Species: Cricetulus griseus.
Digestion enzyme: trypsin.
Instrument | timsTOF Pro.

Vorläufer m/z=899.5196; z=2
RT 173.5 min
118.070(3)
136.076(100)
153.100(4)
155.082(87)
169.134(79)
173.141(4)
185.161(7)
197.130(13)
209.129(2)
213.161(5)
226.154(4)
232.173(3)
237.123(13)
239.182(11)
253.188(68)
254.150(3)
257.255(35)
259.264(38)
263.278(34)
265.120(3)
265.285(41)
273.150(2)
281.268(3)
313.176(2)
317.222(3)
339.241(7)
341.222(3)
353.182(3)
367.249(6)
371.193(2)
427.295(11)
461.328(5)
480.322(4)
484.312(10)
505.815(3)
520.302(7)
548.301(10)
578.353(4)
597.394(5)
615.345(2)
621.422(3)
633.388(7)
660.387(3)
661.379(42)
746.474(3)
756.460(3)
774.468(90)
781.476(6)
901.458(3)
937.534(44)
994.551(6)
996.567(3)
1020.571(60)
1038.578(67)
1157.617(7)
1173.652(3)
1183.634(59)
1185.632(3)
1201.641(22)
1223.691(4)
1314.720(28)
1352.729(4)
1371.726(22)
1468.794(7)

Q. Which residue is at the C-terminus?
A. V = valine.

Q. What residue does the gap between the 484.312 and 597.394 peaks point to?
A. A gap of 113.082 fits leucine or isoleucine (L/I), residue mass 113.084.

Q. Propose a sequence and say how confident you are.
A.
1. [TMTpro]-ENLIYTYIGPVLV	99%

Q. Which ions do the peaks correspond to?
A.
136.08,Y immonium
774.47,b(4)
155.08,int. GP
169.13,int. PV-28
1038.58,b(6)
1020.57,b(6)-18
1183.63,b(7)-18
937.53,b(5)
661.38,b(3)
1314.72,b(8)
1201.64,b(7)
1371.73,b(9)
237.12,int. YT-28
197.13,int. PV
427.30,y(4)
548.30,b(2)
484.31,y(5)
1468.79,b(10)
520.30,a(2)
633.39,a(3)
213.16,y(2)-18
597.39,y(6)
265.12,int. YT
756.46,b(4)-18
746.47,a(4)
254.15,int. GPV
1173.65,a(7)

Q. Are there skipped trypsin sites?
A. No, none.